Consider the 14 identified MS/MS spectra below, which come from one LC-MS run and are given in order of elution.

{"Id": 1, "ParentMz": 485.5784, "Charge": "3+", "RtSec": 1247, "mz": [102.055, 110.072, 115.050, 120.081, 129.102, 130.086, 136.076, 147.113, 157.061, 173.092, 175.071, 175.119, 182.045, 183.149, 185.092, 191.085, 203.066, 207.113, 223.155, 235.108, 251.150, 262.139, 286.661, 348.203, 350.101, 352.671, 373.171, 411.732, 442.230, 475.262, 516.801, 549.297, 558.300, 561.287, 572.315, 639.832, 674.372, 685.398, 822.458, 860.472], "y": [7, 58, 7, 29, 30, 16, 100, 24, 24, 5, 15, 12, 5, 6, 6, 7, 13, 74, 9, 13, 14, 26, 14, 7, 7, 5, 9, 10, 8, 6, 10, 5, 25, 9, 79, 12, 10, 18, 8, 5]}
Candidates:
1) SDM[+15.9949]APLHLPTQAR picked at isotope +2 [90%]
Matched intensity: 34%
Bond coverage: 8 of 12
Protein match: Bifunctional protein HldE (hldE, B6ELZ7)
What each peak is:
mz,ion
175.119,y1
475.262,y4
572.315,y5
286.661,y5++
685.398,y6
822.458,y7
411.732,y7++
516.801,y9++
203.066,b2
350.101,b3
175.071,a2
348.203,internal PLH
110.072,H immonium

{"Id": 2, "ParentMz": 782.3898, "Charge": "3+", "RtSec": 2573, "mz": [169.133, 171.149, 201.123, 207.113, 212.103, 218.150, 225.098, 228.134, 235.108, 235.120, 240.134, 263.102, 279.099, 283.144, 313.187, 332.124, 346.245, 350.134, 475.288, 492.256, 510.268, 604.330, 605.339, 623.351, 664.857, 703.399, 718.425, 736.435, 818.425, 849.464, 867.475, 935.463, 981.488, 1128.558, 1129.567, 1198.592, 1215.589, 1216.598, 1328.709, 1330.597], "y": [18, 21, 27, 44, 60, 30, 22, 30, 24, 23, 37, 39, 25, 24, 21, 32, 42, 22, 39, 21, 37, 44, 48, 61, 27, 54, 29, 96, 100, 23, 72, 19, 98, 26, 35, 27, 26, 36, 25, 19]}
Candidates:
1) ALSHTLLMFDSFYDVEEKAK picked at isotope +1 [99%]
Matched intensity: 78%
Bond coverage: 13 of 19
Protein match: Aconitate hydratase B (acnB, B6EL27)
What each peak is:
mz,ion
218.150,y2
346.245,y3
475.288,y4
604.330,y5
703.399,y6
818.425,y7
981.488,y8
1128.558,y9
1215.589,y10
510.268,b5
623.351,b6
736.435,b7
867.475,b8
1129.567,b10
1216.598,b11
201.123,y2-NH3
492.256,b5-H2O
605.339,b6-H2O
718.425,b7-H2O
849.464,b8-H2O
1198.592,b11-H2O
207.113,internal SF-CO
225.098,internal SH
235.108,internal SF
263.102,internal FD
279.099,internal YD
332.124,internal FDS-H2O
350.134,internal FDS

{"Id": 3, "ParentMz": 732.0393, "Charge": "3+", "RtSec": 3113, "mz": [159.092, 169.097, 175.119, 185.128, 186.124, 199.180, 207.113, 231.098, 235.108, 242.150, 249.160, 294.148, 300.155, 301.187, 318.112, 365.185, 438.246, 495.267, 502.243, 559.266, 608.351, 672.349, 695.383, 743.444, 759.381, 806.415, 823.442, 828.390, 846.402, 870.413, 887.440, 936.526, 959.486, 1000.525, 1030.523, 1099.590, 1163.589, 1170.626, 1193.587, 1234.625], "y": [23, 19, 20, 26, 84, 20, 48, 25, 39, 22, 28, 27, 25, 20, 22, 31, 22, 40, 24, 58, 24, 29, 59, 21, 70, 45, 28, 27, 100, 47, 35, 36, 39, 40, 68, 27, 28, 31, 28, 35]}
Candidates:
1) GKTEMDALIAYLQSLGHAM[+15.9949]K picked at isotope +1 [99%]
Matched intensity: 89%
Bond coverage: 12 of 19
Protein match: Mono-heme cytochrome c (fixO, B6ELT1)
What each peak is:
mz,ion
294.148,y2
365.185,y3
502.243,y4
559.266,y5
672.349,y6
759.381,y7
887.440,y8
1000.525,y9
1163.589,y10
1234.625,y11
186.124,b2
846.402,b8
959.486,b9
1030.523,b10
1193.587,b11
301.187,y3-CH4SO
438.246,y4-CH4SO
495.267,y5-CH4SO
608.351,y6-CH4SO
695.383,y7-CH4SO
823.442,y8-CH4SO
870.413,y8-NH3
936.526,y9-CH4SO
1099.590,y10-CH4SO
1170.626,y11-CH4SO
169.097,b2-NH3
828.390,b8-H2O
185.128,internal AL
207.113,internal AY-CO
231.098,internal TE
235.108,internal AY
242.150,internal LQ
300.155,internal DAL
318.112,internal MDA

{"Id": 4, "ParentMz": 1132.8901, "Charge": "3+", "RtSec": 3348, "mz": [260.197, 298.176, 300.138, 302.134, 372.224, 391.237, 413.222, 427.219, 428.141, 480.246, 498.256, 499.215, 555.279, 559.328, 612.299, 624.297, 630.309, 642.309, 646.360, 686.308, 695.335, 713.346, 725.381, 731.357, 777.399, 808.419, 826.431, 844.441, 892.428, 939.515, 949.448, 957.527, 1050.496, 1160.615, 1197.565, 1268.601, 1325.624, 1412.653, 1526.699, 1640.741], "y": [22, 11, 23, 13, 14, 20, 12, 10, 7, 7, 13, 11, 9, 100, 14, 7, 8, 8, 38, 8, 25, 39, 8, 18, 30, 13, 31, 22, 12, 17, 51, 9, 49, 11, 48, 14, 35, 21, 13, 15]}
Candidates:
1) TLTEAGSAIILGAQNSDLNNSGAFTGDMSPAMLK picked at isotope +1 [95%]
Matched intensity: 84%
Bond coverage: 17 of 33
Protein match: Triosephosphate isomerase (tpiA, B6EPI8)
What each peak is:
mz,ion
260.197,y2
391.237,y3
559.328,y5
646.360,y6
777.399,y7
892.428,y8
949.448,y9
1050.496,y10
1197.565,y11
1268.601,y12
1325.624,y13
1412.653,y14
1526.699,y15
1640.741,y16
731.357,b8
844.441,b9
957.527,b10
298.176,b3-H2O
427.219,b4-H2O
498.256,b5-H2O
555.279,b6-H2O
642.309,b7-H2O
713.346,b8-H2O
826.431,b9-H2O
939.515,b10-H2O
300.138,internal PAM
302.134,internal TEA
413.222,internal PAML

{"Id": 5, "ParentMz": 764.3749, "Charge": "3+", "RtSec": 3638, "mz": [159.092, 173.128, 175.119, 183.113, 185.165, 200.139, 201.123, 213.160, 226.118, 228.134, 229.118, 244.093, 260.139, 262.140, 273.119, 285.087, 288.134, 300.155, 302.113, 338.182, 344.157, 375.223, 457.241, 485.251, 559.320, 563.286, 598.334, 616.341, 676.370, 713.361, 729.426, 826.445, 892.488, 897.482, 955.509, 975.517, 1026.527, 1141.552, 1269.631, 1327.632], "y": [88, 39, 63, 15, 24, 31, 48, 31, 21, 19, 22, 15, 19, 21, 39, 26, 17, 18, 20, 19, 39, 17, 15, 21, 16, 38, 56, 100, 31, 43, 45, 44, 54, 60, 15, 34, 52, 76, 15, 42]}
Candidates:
1) SGQAIDGM[+15.9949]GGPQSIDAILGMLDK picked at isotope +1 [90%]
Matched intensity: 17%
Bond coverage: 8 of 22
Protein match: Thioredoxin (VSAL_I0804, B6EHI9)
What each peak is:
mz,ion
262.140,y2
375.223,y3
563.286,y5
676.370,y6
975.517,y9
273.119,b3
344.157,b4
457.241,b5

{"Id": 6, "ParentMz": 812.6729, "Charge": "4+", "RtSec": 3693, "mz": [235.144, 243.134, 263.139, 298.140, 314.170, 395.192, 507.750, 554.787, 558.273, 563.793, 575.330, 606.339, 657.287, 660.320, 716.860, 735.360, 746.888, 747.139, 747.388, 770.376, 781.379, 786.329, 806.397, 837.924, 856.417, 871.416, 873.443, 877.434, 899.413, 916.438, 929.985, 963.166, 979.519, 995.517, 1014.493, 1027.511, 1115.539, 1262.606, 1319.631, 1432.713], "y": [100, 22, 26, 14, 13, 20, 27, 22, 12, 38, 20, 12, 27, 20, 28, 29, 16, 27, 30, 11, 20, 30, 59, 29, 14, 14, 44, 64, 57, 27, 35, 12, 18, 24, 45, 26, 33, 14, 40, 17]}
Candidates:
1) YVPPAEFDELKVIALELGFTHAAC[+57.0215]GPFVR picked at isotope +1 [99%]
Matched intensity: 78%
Bond coverage: 16 of 28
Protein match: Lipoyl synthase (lipA, B6EIF3)
What each peak is:
mz,ion
575.330,y5
735.360,y6
806.397,y7
877.434,y8
1014.493,y9
507.750,y9++
1115.539,y10
558.273,y10++
1262.606,y11
1319.631,y12
660.320,y12++
1432.713,y13
716.860,y13++
781.379,y14++
837.924,y15++
873.443,y16++
929.985,y17++
979.519,y18++
963.166,y26+++
995.517,y27+++
746.888,y27++++
263.139,b2
395.192,y7-NH3++
235.144,a2
243.134,internal EL
298.140,internal PAE
314.170,internal ALE
657.287,internal PPAEFD
747.139,y27++++ isotope
747.388,y27++++ 2nd isotope

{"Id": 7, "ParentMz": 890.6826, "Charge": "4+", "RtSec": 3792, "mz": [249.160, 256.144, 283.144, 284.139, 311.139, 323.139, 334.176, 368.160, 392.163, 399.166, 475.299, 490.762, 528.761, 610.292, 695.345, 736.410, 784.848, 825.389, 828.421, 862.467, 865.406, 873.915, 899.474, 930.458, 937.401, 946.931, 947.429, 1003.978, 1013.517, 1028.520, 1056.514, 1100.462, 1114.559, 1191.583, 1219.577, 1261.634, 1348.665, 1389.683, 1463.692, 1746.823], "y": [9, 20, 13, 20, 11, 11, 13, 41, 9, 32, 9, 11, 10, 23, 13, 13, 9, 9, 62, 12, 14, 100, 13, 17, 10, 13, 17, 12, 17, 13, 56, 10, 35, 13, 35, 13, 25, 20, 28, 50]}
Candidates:
1) SQLDRIDPMYLGYFIPWDSFTNYNFATKR picked at isotope +1 [99%]
Matched intensity: 87%
Bond coverage: 15 of 28
Protein match: Putative outer membrane protein (VSAL_I0165, B6EPC2)
What each peak is:
mz,ion
475.299,y4
736.410,y6
899.474,y7
1013.517,y8
1114.559,y9
1261.634,y10
1348.665,y11
1463.692,y12
825.389,y13++
1746.823,y14
873.915,y14++
930.458,y15++
828.421,b7
1056.514,b9
528.761,b9++
1219.577,b10
610.292,b10++
1389.683,b12
695.345,b12++
865.406,y14-NH3++
1028.520,a9
1191.583,a10
256.144,internal PW-CO
283.144,internal YF-CO
284.139,internal PW
311.139,internal YF
334.176,internal YLG
368.160,internal GYF
392.163,internal PMY
399.166,internal PWD

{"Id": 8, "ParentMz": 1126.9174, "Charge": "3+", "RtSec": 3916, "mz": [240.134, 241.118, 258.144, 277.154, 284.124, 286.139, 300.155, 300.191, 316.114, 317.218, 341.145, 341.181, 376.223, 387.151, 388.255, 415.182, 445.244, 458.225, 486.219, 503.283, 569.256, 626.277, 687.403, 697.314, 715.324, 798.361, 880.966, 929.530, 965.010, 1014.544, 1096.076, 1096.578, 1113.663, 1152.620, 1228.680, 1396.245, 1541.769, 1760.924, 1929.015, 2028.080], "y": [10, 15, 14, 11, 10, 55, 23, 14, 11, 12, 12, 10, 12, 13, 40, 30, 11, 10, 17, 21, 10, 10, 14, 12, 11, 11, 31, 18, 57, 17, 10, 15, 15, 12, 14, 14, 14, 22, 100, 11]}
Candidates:
1) DAVEATGATASVIYVPAPFC[+57.0215]KDAILEAIDAGIK picked at isotope +2 [99%]
Matched intensity: 82%
Bond coverage: 15 of 32
Protein match: Succinate--CoA ligase [ADP-forming] subunit alpha (sucD, B6EHV7)
What each peak is:
mz,ion
317.218,y3
388.255,y4
503.283,y5
687.403,y7
929.530,y9
1228.680,y12
1760.924,y16
880.966,y16++
1929.015,y18
965.010,y18++
2028.080,y19
1014.544,y19++
1096.076,y20++
1152.620,y21++
286.139,b3
415.182,b4
486.219,b5
715.324,b8
300.191,y3-NH3
569.256,b6-H2O
626.277,b7-H2O
697.314,b8-H2O
798.361,b9-H2O
258.144,a3
458.225,a5
277.154,internal IY
300.155,internal AVE
376.223,internal VIY
1096.578,y20++ isotope

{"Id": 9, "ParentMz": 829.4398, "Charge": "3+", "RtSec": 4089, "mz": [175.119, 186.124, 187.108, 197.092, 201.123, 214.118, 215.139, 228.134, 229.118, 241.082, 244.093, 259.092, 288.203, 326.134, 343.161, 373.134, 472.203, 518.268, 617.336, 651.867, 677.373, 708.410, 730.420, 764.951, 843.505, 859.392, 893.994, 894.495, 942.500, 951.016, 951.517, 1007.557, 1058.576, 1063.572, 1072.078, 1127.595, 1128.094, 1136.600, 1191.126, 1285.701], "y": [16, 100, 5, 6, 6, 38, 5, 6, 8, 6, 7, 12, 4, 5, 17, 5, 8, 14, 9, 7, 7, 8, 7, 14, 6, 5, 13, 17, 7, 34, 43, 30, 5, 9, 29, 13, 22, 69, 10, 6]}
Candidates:
1) NVEELNEELLNLLREQFNLR picked at isotope +1 [99%]
Matched intensity: 91%
Bond coverage: 11 of 19
Protein match: Large ribosomal subunit protein uL29 (rpmC, B6EPT3)
What each peak is:
mz,ion
175.119,y1
288.203,y2
677.373,y5
651.867,y10++
708.410,y11++
764.951,y12++
893.994,y14++
951.016,y15++
1007.557,y16++
1072.078,y17++
1136.600,y18++
214.118,b2
343.161,b3
472.203,b4
1058.576,y8-NH3
1285.701,y10-NH3
942.500,y15-NH3++
1063.572,y17-NH3++
1127.595,y18-H2O++
1128.094,y18-NH3++
197.092,b2-NH3
326.134,b3-NH3
186.124,a2
201.123,internal VE-CO
228.134,internal LN
229.118,internal VE
241.082,internal EE-H2O
244.093,internal NE
259.092,internal EE
373.134,internal NEE
894.495,y14++ isotope
951.517,y15++ isotope

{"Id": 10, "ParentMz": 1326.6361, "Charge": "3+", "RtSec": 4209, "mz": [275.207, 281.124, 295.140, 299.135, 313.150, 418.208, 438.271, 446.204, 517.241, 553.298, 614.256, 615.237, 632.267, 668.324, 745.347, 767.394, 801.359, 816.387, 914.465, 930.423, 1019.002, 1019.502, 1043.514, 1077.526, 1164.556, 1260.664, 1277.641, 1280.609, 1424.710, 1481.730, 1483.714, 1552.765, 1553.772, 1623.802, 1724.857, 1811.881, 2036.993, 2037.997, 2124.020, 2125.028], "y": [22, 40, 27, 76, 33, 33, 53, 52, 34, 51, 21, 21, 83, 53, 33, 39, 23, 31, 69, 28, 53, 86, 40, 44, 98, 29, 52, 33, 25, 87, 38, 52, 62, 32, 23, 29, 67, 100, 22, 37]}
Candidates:
1) EMLPSNFADLANIGSGAYSPGASTAAGFLSYFVDDYKK picked at isotope +3 [85%]
Matched intensity: 82%
Bond coverage: 17 of 37
Protein match: Peptidase B (Aminopeptidase B) (pepB, B6EGY2)
What each peak is:
mz,ion
275.207,y2
438.271,y3
553.298,y4
668.324,y5
767.394,y6
914.465,y7
1077.526,y8
1164.556,y9
1277.641,y10
1424.710,y11
1481.730,y12
1552.765,y13
1623.802,y14
1724.857,y15
1811.881,y16
2036.993,y19
1019.002,y19++
2124.020,y20
801.359,b7-H2O
281.124,internal PSN-H2O
299.135,internal PSN
313.150,internal SPGA
446.204,internal PSNF
517.241,internal PSNFA
632.267,internal PSNFAD
1019.502,y19++ isotope
1553.772,y13 isotope
2037.997,y19 isotope
2125.028,y20 isotope

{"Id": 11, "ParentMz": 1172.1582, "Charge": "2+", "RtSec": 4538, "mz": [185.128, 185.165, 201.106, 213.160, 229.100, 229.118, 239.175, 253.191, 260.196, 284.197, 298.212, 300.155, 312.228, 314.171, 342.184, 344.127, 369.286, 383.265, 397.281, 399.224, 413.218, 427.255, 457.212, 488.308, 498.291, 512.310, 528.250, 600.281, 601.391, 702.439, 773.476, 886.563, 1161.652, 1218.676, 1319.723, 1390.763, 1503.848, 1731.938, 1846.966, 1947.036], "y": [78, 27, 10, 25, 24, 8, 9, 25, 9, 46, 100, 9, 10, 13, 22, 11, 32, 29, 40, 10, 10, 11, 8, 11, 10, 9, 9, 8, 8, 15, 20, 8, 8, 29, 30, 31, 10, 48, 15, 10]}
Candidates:
1) IALVVDPMLATGGSMIATLDLLK picked at isotope +1 [99%]
Matched intensity: 87%
Bond coverage: 16 of 22
Protein match: Uracil phosphoribosyltransferase (upp, B6EJU2)
What each peak is:
mz,ion
260.196,y2
488.308,y4
601.391,y5
702.439,y6
773.476,y7
886.563,y8
1161.652,y11
1218.676,y12
1319.723,y13
1390.763,y14
1503.848,y15
1731.938,y17
1846.966,y18
185.128,b2
298.212,b3
397.281,b4
369.286,a4
185.165,internal LV-CO
201.106,internal PM-CO
213.160,internal LV
229.100,internal PM
229.118,internal LD
284.197,internal ALV
312.228,internal LVV
314.171,internal VVD
342.184,internal PML
344.127,internal DPM
383.265,internal ALVV
427.255,internal LVVD
457.212,internal DPML

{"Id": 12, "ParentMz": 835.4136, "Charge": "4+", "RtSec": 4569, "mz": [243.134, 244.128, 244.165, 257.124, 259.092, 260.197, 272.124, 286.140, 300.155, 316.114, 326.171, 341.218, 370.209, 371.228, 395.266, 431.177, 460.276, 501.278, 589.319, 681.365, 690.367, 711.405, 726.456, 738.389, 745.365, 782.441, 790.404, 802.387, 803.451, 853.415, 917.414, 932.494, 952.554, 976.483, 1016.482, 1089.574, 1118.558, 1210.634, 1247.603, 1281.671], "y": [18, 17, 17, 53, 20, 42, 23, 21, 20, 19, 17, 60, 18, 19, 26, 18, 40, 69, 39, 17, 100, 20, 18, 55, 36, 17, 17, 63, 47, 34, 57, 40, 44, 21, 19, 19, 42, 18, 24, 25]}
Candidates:
1) LNLVEAAAEASEELMDKYLEGEELTEAEIK picked at isotope +1 [90%]
Matched intensity: 44%
Bond coverage: 11 of 29
Protein match: Elongation factor G (fusA, B6EPR7)
What each peak is:
mz,ion
260.197,y2
460.276,y4
589.319,y5
690.367,y6
803.451,y7
932.494,y8
1118.558,y10
1247.603,y11
341.218,b3
711.405,b7
782.441,b8
371.228,y3-H2O
272.124,internal EAA
300.155,internal VEA
316.114,internal EGE
431.177,internal TEAE

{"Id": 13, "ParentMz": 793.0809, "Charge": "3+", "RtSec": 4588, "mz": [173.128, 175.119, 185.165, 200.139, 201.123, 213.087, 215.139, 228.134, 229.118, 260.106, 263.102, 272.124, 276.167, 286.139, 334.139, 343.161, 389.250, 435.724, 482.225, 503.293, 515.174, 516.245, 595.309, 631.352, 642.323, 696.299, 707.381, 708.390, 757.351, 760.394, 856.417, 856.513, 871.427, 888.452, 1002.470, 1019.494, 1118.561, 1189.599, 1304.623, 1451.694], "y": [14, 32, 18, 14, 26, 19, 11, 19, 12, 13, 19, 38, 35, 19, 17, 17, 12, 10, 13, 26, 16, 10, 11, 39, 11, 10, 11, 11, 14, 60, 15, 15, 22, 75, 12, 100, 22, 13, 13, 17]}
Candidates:
1) GVDLNLLTVFDAVMQEQNITR picked at isotope +1 [98%]
Matched intensity: 84%
Bond coverage: 13 of 20
Protein match: Probable HTH-type transcriptional regulator LeuO (leuO, B6EMM9)
What each peak is:
mz,ion
175.119,y1
276.167,y2
389.250,y3
503.293,y4
631.352,y5
760.394,y6
888.452,y7
1019.494,y8
1118.561,y9
1189.599,y10
595.309,y10++
1304.623,y11
1451.694,y12
272.124,b3
871.427,y7-NH3
435.724,y7-H2O++
1002.470,y8-NH3
482.225,b5-NH3
708.390,b7-NH3
173.128,internal TV-CO
200.139,internal LN-CO
201.123,internal TV
215.139,internal LT
228.134,internal LN
229.118,internal DL
260.106,internal MQ
263.102,internal FD
286.139,internal DAV
334.139,internal FDA
343.161,internal DLN

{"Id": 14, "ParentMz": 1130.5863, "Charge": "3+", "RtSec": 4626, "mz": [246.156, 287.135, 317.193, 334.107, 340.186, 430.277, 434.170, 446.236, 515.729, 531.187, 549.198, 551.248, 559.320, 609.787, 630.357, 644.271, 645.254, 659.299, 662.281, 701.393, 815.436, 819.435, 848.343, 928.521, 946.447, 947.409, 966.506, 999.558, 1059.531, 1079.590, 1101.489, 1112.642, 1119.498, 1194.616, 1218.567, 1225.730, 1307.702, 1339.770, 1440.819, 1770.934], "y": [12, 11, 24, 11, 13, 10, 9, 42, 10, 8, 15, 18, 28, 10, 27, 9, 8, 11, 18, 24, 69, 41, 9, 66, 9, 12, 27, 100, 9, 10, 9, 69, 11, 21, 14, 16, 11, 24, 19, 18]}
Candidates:
1) TNAM[+15.9949]DIGEVTAVISSISDQTNLLALNAAIEAAR picked at isotope +1 [99%]
Matched intensity: 77%
Bond coverage: 22 of 32
Protein match: Methyl-accepting chemotaxis protein (VSAL_I1636, B6EMD7)
What each peak is:
mz,ion
246.156,y2
317.193,y3
446.236,y4
559.320,y5
630.357,y6
701.393,y7
815.436,y8
928.521,y9
999.558,y10
1112.642,y11
1225.730,y12
1339.770,y13
1440.819,y14
1770.934,y17
287.135,b3
434.170,b4
549.198,b5
662.281,b6
848.343,b8
947.409,b9
1119.498,b11
1218.567,b12
531.187,b5-H2O
644.271,b6-H2O
645.254,b6-NH3
1101.489,b11-H2O
334.107,internal AM[+15.9949]D

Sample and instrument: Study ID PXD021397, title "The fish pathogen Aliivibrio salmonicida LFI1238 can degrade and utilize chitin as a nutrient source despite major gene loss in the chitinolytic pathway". The sample was taken from Aliivibrio salmonicida LFI1238. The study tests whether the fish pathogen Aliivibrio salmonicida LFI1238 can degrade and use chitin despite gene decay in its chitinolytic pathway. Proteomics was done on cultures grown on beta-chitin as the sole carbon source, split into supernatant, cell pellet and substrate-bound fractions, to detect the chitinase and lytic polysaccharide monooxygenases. The sample: strain: LFI1238; medium: minimal medium with 1% beta-chitin as sole carbon source; time: mid-exponential phase. Proteolysis was carried out with trypsin. The instrument was Q Exactive, and the fragmentation method was HCD.